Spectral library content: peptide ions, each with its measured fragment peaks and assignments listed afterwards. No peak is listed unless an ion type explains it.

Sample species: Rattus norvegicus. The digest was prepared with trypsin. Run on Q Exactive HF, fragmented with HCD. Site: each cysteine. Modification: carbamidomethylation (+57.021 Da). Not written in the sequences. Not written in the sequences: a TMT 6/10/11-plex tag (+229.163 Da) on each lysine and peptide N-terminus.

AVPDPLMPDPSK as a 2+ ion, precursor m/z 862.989
230.171	23	whole tag
273.212	5	a1
301.208	28	b1
372.281	15	a2
376.276	14	y1
400.276	63	b2
423.227	3	internal-PDPL
560.361	100	y3
612.357	55	b4
772.441	32	y5
822.496	6	b6
853.979	3	parent-H2O++
903.479	6	y6
953.533	9	b7
1113.622	29	y8
1165.616	21	b9
1210.635	30	y9-H2O
1325.700	15	y10
Est. probability: 99%

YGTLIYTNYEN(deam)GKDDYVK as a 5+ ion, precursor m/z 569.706
102.056	13	imm(E)
136.076	100	imm(Y)
216.098	6	internal-TN
230.170	21	whole tag
361.152	5	internal-YTN-H2O
376.276	97	y1
379.161	5	internal-YTN
475.345	31	y2
533.289	6	b3-H2O
551.303	27	b3
638.413	6	y3
641.876	14	y7++
645.340	6	internal-N(deam)GKD
664.388	66	b4
699.386	28	y8++
763.910	11	y9++
777.473	46	b5
940.531	7	b6
1023.580	6	b7-H2O
Est. probability: 98%

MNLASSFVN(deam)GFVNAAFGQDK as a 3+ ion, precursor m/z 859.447
120.081	92	imm(F)
186.088	12	internal-NA
230.170	29	whole tag
376.276	53	y1
491.303	26	y2
540.293	14	y8++
588.341	12	b3
619.368	17	y3
659.378	25	b4
676.383	66	y4
746.412	16	b5
815.427	21	b6-H2O
823.454	63	y5
833.442	25	b6
894.490	40	y6
962.502	12	b7-H2O
965.534	14	y7
980.507	36	b7
1079.557	100	b8
1178.635	9	y9
1251.628	15	b10
1398.707	11	b11
1497.771	10	b12
Est. probability: 95%

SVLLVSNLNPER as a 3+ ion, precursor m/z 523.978
112.087	2	imm(R-NH3)
158.093	2	y1-NH3
169.097	2	internal-VS-H2O
175.119	27	y1
187.108	3	internal-VS
200.140	3	internal-NL-CO
201.110	3	y3++
202.082	11	internal-SN
227.103	3	internal-PE
228.135	4	internal-NL
230.171	9	whole tag
304.164	2	y2
315.167	2	internal-SNL
317.202	5	b1
384.188	12	y3-NH3
388.274	5	a2
401.215	38	y3
416.271	28	b2
498.232	9	y4-NH3
501.359	4	a3
515.257	36	y4
529.356	84	b3
628.343	20	y5
642.440	100	b4
725.358	3	y6-NH3
741.509	16	b5
742.384	16	y6
810.528	7	b6-H2O
812.390	14	y7-NH3
828.538	6	b6
829.415	45	y7
911.458	4	y8-NH3
924.572	3	b7-H2O
928.485	7	y8
942.587	5	b7
Est. probability: 99%